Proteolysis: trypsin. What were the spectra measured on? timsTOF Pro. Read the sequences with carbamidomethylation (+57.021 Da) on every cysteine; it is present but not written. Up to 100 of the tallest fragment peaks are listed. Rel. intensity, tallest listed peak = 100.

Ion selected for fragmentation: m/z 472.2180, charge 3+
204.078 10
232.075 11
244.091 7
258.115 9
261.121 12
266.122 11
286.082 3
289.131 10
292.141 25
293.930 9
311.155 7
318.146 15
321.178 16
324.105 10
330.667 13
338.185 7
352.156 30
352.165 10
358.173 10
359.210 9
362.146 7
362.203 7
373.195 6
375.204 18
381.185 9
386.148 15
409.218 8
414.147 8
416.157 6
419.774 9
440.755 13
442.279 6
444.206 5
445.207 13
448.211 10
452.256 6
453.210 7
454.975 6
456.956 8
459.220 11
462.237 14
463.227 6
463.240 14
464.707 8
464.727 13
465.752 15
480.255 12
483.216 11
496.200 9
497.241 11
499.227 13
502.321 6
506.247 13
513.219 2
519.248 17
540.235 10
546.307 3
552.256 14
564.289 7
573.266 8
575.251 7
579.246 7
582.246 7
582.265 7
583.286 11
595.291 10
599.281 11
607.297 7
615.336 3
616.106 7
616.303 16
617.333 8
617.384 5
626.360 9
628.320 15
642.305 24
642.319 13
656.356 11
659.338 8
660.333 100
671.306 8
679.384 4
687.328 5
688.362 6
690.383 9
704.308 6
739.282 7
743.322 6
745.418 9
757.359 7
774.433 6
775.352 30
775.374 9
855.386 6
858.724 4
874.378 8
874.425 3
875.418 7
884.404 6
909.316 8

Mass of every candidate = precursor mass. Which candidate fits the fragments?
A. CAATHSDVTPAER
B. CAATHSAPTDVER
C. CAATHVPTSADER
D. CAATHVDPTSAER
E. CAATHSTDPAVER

D, peptide CAATHVDPTSAER. Count of matched b and y ions: 4 for A, 3 for B, 5 for C, 8 for D and 3 for E.

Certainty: 0.99
Peak labels:
a2	204.078
b2	232.075
y6++	330.667
int THV	338.185
int HVD	352.165
y3-NH3	358.173
y3	375.204
int AATH	381.185
b4-H2O	386.148
int ATHV	409.218
y4-NH3	445.207
int THVD	453.210
y4	462.237
y9-H2O++	497.241
y9++	506.247
y11-H2O++	583.286
y6-H2O	642.319
y6	660.333
y7-H2O	757.359
y7	775.352
y8	874.425